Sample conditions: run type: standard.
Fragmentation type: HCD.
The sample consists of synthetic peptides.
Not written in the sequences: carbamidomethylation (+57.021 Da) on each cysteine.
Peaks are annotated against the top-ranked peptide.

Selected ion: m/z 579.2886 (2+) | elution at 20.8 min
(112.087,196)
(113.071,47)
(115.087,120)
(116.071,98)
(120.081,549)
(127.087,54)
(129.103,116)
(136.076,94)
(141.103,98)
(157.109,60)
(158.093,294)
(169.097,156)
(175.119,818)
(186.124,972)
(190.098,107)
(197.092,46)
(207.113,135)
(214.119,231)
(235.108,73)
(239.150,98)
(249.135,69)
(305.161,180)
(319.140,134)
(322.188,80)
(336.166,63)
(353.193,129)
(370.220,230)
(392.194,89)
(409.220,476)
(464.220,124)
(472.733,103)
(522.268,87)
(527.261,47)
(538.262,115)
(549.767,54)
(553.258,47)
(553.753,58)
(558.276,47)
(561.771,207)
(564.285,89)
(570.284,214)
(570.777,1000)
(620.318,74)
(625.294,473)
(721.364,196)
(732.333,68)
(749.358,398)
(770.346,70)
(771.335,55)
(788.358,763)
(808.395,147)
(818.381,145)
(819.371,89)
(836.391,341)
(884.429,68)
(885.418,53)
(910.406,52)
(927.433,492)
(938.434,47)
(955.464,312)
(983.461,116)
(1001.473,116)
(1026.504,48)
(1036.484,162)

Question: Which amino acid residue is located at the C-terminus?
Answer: Arginine (R).

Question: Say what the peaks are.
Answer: 112.09 Imm-R-NH3; 120.08 Imm-F; 136.08 Imm-Y; 157.11 y1-H2O+; 158.09 y1-NH3+; 175.12 y1+; 186.12 a2+; 197.09 b2-NH3+; 207.11 internal SF-CO; 214.12 b2+; 235.11 internal SF; 305.16 y2-NH3+; 322.19 y2+; 353.19 b3-NH3+; 370.22 b3+; 392.19 y3-NH3+; 409.22 y3+; 464.22 y7-NH3++; 472.73 y7++; 522.27 y8++; 538.26 y4+; 570.28 parent-H2O++; 570.78 parent-NH3++; 620.32 b5+; 625.29 y5+; 721.36 a6+; 732.33 b6-NH3+; 749.36 b6+; 770.35 y6-H2O+; 771.34 y6-NH3+; 788.36 y6+; 808.40 a7+; 818.38 b7-H2O+; 819.37 b7-NH3+; 836.39 b7+; 927.43 y7-NH3+; 955.46 a8+; 983.46 b8+; 1026.50 y8-NH3+

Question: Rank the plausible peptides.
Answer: NVRYSESFR
Conf.: 99%

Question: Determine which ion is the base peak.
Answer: m/z 570.777 is labelled parent-NH3++, which refers to the whole peptide after loss of ammonia.

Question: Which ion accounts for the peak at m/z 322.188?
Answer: What appears at m/z 322.188 is y2+, namely the last 2 residues (FR), charge 1+.

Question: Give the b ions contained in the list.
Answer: b2, b3, b5, b6, b7 and b8.

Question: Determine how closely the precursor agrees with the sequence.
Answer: The calculated m/z is 579.2885, so the error is +0.1 ppm.